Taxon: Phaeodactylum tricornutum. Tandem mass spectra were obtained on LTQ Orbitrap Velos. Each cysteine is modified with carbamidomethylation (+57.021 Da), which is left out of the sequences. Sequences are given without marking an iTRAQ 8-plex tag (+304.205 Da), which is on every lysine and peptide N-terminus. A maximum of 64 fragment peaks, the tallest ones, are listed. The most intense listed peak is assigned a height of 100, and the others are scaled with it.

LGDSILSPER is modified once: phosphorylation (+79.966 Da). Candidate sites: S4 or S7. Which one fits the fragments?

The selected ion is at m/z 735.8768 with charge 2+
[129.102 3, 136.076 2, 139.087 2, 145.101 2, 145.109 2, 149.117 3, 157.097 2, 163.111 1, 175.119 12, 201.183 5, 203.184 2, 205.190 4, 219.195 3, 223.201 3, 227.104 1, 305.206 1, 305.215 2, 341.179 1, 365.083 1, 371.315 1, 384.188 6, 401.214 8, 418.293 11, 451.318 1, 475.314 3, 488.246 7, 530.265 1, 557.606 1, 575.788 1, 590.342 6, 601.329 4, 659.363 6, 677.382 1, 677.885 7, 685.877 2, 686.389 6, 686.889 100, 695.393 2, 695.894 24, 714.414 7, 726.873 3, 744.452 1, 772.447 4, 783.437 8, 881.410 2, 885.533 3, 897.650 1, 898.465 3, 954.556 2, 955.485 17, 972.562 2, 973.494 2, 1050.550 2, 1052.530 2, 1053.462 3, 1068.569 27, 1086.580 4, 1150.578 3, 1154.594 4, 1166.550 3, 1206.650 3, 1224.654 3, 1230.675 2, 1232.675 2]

The peptide is LGDS[Phospho]ILSPER; the site is S4. There is a fit between y4 at 488.246, y5 at 601.329 and y6 at 714.414 and S4, and none between y4 at 488.246, y5 at 601.329 and y6 at 714.414 and S7.

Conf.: very strong
Ions assigned: {"175.119": "y1", "227.104": "int. PE", "305.215": "whole tag", "384.188": "y3-NH3", "401.214": "y3", "418.293": "b1", "475.314": "b2", "488.246": "y4", "590.342": "b3", "601.329": "y5", "659.363": "b4-H3PO4", "686.889": "p-H3PO4^2+", "714.414": "y6", "726.873": "p-H2O^2+", "772.447": "b5-H3PO4", "783.437": "y7-H3PO4", "881.410": "y7", "885.533": "b6-H3PO4", "898.465": "y8-H3PO4", "955.485": "y9-H3PO4", "972.562": "b7-H3PO4", "1052.530": "b7-H2O", "1053.462": "y9"}